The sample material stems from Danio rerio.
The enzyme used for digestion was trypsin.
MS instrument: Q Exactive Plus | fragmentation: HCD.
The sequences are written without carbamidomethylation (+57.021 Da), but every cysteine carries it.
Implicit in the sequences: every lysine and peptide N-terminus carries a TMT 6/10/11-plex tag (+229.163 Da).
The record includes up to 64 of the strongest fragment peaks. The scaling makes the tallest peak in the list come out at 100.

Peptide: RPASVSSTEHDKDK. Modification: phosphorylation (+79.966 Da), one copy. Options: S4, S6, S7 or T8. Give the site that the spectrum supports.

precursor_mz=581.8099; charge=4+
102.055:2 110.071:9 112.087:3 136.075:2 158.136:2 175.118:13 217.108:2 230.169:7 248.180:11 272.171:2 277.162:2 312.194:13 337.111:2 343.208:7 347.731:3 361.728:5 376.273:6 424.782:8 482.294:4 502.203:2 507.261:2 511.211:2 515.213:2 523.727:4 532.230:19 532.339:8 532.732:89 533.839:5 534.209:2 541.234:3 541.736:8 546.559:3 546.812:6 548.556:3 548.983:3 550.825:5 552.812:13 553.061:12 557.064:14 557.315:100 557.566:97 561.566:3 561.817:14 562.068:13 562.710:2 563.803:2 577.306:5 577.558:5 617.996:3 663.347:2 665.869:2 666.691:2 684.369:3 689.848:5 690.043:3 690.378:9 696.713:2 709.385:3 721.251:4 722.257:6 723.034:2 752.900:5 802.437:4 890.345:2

S4 fits y9++ at 752.900 and y10++ at 802.437; the alternative, S6, fails to. The site that agrees with y8++ at 709.385, y9++ at 752.900 and y10++ at 802.437 is S4 and not S7. Evidence: y8++ at 709.385, y9++ at 752.900 and y10++ at 802.437. Fits S4. Does not fit T8. RPAS[+79.9663]VSSTEHDKDK, with S4 as the site.

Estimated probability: 0.99
Assigned peaks: 102.055 (immonium E), 110.071 (immonium H), 112.087 (immonium R-NH3), 230.169 (intact tag), 312.194 (b4-H3PO4++), 361.728 (b5-H3PO4++), 376.273 (y1+), 424.782 (y3++), 482.294 (y4++), 550.825 (y5++), 557.315 (p-H3PO4++++), 557.566 (p-H3PO4++++ iso1), 563.803 (b9-H3PO4++), 577.306 (p-H2O++++), 577.558 (p-H2O++++ iso1), 665.869 (y7++), 689.848 (b11-H3PO4++), 709.385 (y8++), 752.900 (y9++), 802.437 (y10++)